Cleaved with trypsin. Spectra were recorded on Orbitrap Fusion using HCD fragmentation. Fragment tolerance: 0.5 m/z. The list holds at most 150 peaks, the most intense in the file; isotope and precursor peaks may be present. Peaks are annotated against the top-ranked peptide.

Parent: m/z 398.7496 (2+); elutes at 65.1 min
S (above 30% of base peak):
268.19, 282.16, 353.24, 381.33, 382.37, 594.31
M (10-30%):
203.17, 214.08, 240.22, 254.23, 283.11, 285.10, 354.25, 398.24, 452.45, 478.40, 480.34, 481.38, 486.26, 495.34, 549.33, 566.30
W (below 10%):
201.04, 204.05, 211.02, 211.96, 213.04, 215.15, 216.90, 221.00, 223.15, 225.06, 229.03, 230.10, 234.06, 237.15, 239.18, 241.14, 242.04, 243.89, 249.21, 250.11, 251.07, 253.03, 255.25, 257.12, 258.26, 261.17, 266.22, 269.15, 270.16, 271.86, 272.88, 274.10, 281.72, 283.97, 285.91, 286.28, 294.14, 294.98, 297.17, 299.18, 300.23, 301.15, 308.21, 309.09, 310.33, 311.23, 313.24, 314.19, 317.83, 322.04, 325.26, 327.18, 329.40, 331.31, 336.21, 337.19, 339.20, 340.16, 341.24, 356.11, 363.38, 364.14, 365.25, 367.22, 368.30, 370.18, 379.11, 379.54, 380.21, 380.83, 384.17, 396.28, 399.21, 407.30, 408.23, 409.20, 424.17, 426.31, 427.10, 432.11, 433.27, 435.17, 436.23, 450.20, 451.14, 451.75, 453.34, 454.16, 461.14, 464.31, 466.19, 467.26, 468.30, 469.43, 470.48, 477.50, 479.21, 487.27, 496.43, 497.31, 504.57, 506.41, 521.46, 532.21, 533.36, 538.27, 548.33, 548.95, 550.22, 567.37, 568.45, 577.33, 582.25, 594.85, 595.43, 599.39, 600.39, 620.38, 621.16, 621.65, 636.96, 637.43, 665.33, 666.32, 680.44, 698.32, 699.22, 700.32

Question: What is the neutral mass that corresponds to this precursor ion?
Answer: 795.485 Da; that is (m/z − 1.00728) times 2.

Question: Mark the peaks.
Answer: [(203.17, "y2"), (240.22, "a3"), (268.19, "b3"), (381.33, "b4"), (382.37, "b4 iso1"), (480.34, "b5"), (481.38, "b5 iso1"), (594.31, "b6"), (665.33, "b7"), (666.32, "b7 iso1")]

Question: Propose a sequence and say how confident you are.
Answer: VPAIVNAL
Chance of being right: 95%

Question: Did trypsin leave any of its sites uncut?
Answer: Missed sites: 0.

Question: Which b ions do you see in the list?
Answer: b3, b4, b5, b6 and b7.

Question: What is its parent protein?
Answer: Histone deacetylase 14, chloroplastic (HDA14, Q941D6), residues 87 to 94; it is shared, with other genes numbering 3.